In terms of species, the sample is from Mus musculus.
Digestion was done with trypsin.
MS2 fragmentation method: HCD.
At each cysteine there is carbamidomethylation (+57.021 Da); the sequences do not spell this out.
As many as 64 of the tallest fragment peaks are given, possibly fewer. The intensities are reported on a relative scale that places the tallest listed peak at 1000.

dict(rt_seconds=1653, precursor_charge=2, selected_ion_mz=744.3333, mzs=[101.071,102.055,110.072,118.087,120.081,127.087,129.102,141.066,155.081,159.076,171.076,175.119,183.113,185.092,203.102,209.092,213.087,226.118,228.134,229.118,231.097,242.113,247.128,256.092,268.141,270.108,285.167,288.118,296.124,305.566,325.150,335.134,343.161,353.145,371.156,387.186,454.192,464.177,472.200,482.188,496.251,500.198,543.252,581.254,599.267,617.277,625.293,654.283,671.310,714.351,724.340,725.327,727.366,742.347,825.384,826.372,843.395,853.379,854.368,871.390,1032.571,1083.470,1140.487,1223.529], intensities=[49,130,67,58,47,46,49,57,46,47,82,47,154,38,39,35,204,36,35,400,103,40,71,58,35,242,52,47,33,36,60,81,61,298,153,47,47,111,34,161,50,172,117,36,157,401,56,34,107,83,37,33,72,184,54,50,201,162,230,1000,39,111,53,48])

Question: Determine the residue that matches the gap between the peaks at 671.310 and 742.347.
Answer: Measured gap 71.037 versus residue mass 71.037: a match to alanine (A).

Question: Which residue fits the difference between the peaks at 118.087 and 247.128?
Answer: Peak-to-peak difference 129.041; matches glutamate (E), residue mass 129.043.

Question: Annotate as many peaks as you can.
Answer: 101.071 (a1), 102.055 (E immonium), 118.087 (y1), 141.066 (int. GT-H2O), 159.076 (int. GT), 185.092 (int. PD-CO), 203.102 (int. TE-CO), 213.087 (int. PD), 229.118 (y2-H2O), 231.097 (int. TE), 247.128 (y2), 268.141 (b2-NH3), 270.108 (int. PDG), 285.167 (b2), 288.118 (int. GTE), 371.156 (int. PDGT), 387.186 (y4-H2O), 500.198 (int. PDGTE), 543.252 (b4), 599.267 (y6-H2O), 617.277 (y6), 654.283 (b5-NH3), 671.310 (b5), 714.351 (a6), 724.340 (b6-H2O), 725.327 (b6-NH3), 742.347 (b6), 843.395 (a7), 853.379 (b7-H2O), 854.368 (b7-NH3), 871.390 (b7), 1083.470 (b9), 1140.487 (b10), 1223.529 (b11-H2O)

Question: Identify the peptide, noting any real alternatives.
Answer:
  QREEQAEPDGTEV (confidence 99%)

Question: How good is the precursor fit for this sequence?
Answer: m/z calculated: 744.3341. Resulting error: -1.0 ppm.

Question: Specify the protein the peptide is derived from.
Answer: Myosin-2 (Myh2, G3UW82), residues 371 to 383; number of other genes with the same peptide: 5.

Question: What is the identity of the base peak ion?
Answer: m/z 871.390 is assigned as b7, that is, the first 7 residues (QREEQAE), charge 1+.

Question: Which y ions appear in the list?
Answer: y1, y2 and y6.